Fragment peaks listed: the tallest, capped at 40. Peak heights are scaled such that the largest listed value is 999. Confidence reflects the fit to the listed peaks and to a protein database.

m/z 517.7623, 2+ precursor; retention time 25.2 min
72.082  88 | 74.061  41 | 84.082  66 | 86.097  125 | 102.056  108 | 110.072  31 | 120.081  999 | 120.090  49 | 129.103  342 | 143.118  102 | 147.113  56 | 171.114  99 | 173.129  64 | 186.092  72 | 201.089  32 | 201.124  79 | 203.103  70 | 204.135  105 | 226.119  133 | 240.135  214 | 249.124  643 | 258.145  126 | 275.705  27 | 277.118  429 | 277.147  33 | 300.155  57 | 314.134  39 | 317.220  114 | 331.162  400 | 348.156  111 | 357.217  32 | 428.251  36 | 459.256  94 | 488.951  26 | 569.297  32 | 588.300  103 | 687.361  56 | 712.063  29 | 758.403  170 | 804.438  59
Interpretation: FEAVEKPQS
Assignment confidence: very strong, 98%
Elemental formula: C46H71N11O16
Monoisotopic mass: 1033.5080 Da
Error: +2.0 ppm
Explained intensity: 75%
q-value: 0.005
Identified fragments:
ion	m/z
imm. F	120.081
a2+	249.124
b2+	277.118
y3+	331.162
internal-EK-H2O	240.135
y7+	758.403
internal-PQ	226.119
internal-EK	258.145
b3+	348.156
imm. E	102.056
y5+	588.300
internal-AV-CO	143.118
internal-AV	171.114
y4+	459.256
imm. V	72.082
imm. K-NH3	84.082
internal-EAV	300.155
y6+	687.361
y3-NH3+	314.134
internal-AVEK	428.251
internal-EA	201.089

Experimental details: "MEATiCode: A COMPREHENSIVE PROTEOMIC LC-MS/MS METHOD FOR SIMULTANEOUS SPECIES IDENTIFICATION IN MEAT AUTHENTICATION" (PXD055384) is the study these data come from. Experimental condition: extract: ammonium bicarbonate protein extract, tryptic digest. The protease used was trypsin. For these measurements the instrument was Q Exactive and fragmentation was done by HCD.